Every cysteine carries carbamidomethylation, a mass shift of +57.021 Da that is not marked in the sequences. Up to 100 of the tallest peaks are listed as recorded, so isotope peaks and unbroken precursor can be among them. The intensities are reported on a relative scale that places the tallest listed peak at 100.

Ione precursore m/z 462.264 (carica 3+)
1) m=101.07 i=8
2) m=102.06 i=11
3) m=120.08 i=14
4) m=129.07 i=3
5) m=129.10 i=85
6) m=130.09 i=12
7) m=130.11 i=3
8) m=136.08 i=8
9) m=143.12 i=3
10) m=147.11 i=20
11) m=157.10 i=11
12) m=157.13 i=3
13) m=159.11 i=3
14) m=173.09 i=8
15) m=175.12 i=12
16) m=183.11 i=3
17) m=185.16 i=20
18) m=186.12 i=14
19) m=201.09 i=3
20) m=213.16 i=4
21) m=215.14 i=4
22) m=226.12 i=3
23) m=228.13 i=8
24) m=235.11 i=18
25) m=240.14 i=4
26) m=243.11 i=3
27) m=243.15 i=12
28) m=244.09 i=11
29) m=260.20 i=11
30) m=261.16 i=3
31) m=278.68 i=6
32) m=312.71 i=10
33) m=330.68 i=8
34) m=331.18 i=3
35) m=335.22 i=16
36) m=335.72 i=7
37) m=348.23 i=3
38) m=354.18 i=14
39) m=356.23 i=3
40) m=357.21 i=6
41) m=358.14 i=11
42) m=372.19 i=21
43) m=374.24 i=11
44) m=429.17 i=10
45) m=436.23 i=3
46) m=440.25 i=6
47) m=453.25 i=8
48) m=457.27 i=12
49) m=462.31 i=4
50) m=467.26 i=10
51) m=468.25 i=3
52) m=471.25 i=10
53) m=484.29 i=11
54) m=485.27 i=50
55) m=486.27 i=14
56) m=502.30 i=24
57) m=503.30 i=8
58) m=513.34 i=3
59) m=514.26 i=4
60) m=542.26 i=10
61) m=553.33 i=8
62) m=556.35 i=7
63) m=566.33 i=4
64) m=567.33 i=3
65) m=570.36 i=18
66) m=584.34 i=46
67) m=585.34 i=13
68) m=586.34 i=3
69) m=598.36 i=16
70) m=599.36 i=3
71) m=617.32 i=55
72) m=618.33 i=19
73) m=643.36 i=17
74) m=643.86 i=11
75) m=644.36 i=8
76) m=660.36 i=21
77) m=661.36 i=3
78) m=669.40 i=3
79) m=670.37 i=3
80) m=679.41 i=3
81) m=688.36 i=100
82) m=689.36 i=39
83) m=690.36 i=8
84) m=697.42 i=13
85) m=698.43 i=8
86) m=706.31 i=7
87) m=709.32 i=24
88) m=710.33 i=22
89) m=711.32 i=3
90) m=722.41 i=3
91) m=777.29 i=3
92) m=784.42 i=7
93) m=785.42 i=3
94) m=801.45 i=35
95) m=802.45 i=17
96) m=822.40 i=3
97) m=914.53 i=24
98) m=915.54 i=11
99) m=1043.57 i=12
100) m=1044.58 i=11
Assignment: VGGKELLADQNLK
Confidence: confident, 99%
Modifications: none | Formula: C60H105N17O20 | Share of listed intensity explained: 69% | Measured neutral mass: 1383.770 Da
Ion assignments: 688.36: y6; 129.10: a2; 617.32: y5; 485.27: y4-17; 584.34: b6; 689.36: y6 M+1; 801.45: y7; 502.30: y4; 914.53: y8; 372.19: GGKE internal; 147.11: y1; 618.33: y5 M+1; 643.36: y12^2; 802.45: y7 M+1; 486.27: y4-17 M+1; 186.12: a3; 585.34: b6 M+1; 697.42: b7; 130.09: y1-17; 243.15: GGK internal; 1043.57: y9; 260.20: y2; 374.24: y3; 157.10: b2; 915.54: y8 M+1; 358.14: DQN internal; 102.06: imm(E); 643.86: y12^2 M+1; 244.09: DQ internal; 1044.58: y9 M+1; 484.29: y4-18; 429.17: ADQN internal; 471.25: b5; 644.36: y12^2 M+2; 453.25: b5-18; 228.13: NL internal; 690.36: y6 M+2; 101.07: imm(Q); 698.43: b7 M+1; 503.30: y4 M+1; 556.35: a6; 784.42: y7-17; 357.21: y3-17; 566.33: b6-18; 679.41: b7-18; 356.23: y3-18; 785.42: y7-17 M+1; 586.34: b6 M+2; 243.11: QN internal; 130.11: a2 M+1

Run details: Source organism: Homo sapiens. Sample conditions: material: cell line; strain: PEO1. Digest: trypsin. MS2 fragmentation method: HCD.